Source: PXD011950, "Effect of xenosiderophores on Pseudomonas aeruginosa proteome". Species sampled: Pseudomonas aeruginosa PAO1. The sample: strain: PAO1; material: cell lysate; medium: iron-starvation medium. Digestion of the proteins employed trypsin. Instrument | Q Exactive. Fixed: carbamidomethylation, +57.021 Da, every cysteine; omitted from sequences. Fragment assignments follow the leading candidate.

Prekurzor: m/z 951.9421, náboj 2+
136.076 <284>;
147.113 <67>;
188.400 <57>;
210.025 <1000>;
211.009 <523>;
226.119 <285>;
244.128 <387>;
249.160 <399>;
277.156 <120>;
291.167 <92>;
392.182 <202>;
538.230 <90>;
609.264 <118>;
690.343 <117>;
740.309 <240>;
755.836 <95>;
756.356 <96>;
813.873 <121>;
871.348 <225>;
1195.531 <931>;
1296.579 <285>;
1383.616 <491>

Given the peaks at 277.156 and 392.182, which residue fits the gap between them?
The observed gap, 115.026, agrees with the residue mass of aspartate (D), 115.027.

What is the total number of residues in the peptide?
It contains 17 residues.

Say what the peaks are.
mz,ion
136.08,Y immonium
147.11,y1
244.13,DK internal
249.16,a2
277.16,b2
291.17,y3
392.18,b3
538.23,y5
609.26,y6
690.34,b6-H2O
740.31,y7
756.36,y14 2+
813.87,y15 2+
871.35,y8
1195.53,y11
1296.58,y12
1383.62,y13

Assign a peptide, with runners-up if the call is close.
1) YIDKSTPNLMMACSSGK: 0.99

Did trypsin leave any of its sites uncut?
Missed sites: 1, after K4.

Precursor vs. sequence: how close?
From the calculated m/z, 951.9415, an error of +0.6 ppm follows.

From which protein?
Protein hcp1 (hcp1, Q9I747), residues 61 to 77.